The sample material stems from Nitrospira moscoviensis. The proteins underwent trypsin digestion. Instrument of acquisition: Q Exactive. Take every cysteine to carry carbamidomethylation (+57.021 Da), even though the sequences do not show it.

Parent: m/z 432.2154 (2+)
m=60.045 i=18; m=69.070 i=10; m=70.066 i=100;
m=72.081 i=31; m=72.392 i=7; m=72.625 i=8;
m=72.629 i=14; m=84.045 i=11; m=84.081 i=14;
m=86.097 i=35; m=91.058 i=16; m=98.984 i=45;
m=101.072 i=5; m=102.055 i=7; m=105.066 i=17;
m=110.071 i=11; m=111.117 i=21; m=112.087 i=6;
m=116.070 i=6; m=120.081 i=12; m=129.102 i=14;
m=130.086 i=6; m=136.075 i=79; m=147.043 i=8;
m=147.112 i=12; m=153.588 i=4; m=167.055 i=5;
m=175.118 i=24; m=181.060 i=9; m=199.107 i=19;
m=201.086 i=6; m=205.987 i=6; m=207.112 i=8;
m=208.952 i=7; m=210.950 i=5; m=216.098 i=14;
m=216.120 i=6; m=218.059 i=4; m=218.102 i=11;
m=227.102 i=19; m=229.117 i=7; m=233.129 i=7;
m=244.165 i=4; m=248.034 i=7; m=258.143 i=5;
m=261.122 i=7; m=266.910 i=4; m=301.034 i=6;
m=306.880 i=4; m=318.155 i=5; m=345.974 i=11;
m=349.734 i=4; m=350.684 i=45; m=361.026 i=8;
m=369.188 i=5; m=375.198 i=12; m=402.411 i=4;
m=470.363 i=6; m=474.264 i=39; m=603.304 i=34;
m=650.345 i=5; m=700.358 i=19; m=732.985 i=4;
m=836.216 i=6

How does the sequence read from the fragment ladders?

With m/z 432.2154 and charge 2+, the precursor has a neutral mass of 862.416 Da.

y series | from C-terminus | start H2O + H+ (19.018):
y1 175.118: +156.100 = R
y3 375.198: +200.080 = a gap, perhaps A + E
y4 474.264: +99.066 = V
y5 603.304: +129.040 = E
y6 700.358: +97.054 = P
From the end of the y ladder to the whole peptide (MH+): 163.07 = Y

Reading, N- to C-terminus: YPEV[gap 200.080]R (unresolved stretches are given as masses).

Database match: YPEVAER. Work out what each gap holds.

- AE: calculated 200.080, observed 200.080
Total: 862.418 Da calculated, 862.416 Da from the precursor.

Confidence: very strong, 99%
Ions assigned:
ion	m/z
imm(P)	70.066
imm(Y)	136.075
y6++	350.684
y4	474.264
y5	603.304
imm(V)	72.081
y1	175.118
int. PE	227.102
y6	700.358
int. PE-CO	199.107
y3	375.198
imm(E-H2O)	84.045
imm(E)	102.055
a2	233.129
int. EV	229.117
b2	261.122
imm(R-NH3)	112.087
int. AE	201.086